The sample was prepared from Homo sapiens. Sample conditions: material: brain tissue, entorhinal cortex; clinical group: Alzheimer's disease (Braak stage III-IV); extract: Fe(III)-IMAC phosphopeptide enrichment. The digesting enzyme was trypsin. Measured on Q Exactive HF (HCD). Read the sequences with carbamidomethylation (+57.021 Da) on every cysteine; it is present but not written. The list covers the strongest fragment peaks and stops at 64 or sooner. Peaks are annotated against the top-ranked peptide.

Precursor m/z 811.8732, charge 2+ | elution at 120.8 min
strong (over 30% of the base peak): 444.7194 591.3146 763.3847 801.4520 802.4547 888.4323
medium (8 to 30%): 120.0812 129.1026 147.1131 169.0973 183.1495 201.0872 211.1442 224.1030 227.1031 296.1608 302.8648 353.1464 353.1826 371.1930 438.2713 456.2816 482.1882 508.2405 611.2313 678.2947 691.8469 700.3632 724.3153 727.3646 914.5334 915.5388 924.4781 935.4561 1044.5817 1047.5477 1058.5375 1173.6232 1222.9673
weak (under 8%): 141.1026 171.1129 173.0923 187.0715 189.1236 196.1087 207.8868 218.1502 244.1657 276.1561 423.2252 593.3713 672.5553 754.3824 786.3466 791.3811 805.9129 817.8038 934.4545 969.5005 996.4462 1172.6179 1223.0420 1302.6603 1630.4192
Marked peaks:
m/z 120.0812: Imm-F
m/z 129.1026: y1-H2O
m/z 147.1131: y1
m/z 224.1030: b3-H3PO4
m/z 276.1561: y2
m/z 353.1464: b4-H3PO4
m/z 423.2252: y3
m/z 482.1882: b5-H3PO4
m/z 591.3146: y5
m/z 611.2313: b6-H3PO4
m/z 724.3153: b7-H3PO4
m/z 801.4520: y7
m/z 914.5334: y8
m/z 934.4545: b9-H3PO4
m/z 1172.6179: y10
What it could be:
#1 GS(ph)PEEELPLPAFEK (confident)
PTMs: phosphorylation on S2 | Molecular formula: C70H108N15O27P | Calculated monoisotopic mass: 1621.7277 Da | Precursor mass error: +2.6 ppm | Intensity explained: 23% | Cleavages seen: 7 of 13 | Protein: Tight junction-associated protein 1 (TJAP1, Q5JTD0) | Residues: 299-312 | Protein's organism: Homo sapiens